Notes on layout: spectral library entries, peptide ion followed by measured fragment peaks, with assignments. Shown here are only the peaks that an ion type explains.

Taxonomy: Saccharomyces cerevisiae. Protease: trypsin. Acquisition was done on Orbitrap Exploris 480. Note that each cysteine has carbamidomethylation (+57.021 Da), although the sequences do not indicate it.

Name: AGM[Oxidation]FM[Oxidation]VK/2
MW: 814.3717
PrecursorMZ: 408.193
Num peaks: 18
101.071 24 a2
120.081 13 imm(F)
129.066 39 b2
129.102 100 y1-H2O
130.086 42 y1-NH3
147.113 78 y1
212.103 9 b3-CH4SO
246.182 19 y2
340.676 61 y6-CH4SO++
352.133 9 internal GM[Oxidation]F
372.672 10 y6++
376.195 22 y3-NH3
393.216 25 y3
442.148 9 internal M[Oxidation]FM[Oxidation]
476.285 34 y4-CH4SO
540.284 81 y4
680.342 56 y6-CH4SO
744.348 22 y6
Reliability: confident

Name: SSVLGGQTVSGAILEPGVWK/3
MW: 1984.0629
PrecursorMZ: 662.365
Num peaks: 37
101.071 9 imm(Q)
102.056 9 imm(E)
129.066 5 internal GA
129.102 24 y1-H2O
130.086 8 y1-NH3
147.077 6 a2
147.113 13 y1
155.082 8 internal PG
159.092 6 imm(W)
169.098 5 internal SV-H2O
175.072 9 b2
186.087 5 internal GQ
187.108 5 internal SV
216.099 5 internal SGA
242.149 6 internal GAI
243.108 6 internal GGQ
254.150 13 internal PGV
256.129 30 b3-H2O
274.141 20 b3
293.675 5 y5++
329.180 6 internal QTV
333.194 25 y2
344.157 7 internal GGQT
356.195 7 internal LGGQ
440.231 9 internal PGVW
489.276 5 y4
586.334 100 y5
697.366 15 y6-H2O
712.360 9 b8-H2O
715.377 25 y6
730.373 7 b8
828.462 42 y7
941.541 13 y8
1027.519 6 b12-NH3
1044.524 10 b12
1069.595 8 y10
1156.642 27 y11
Reliability: confident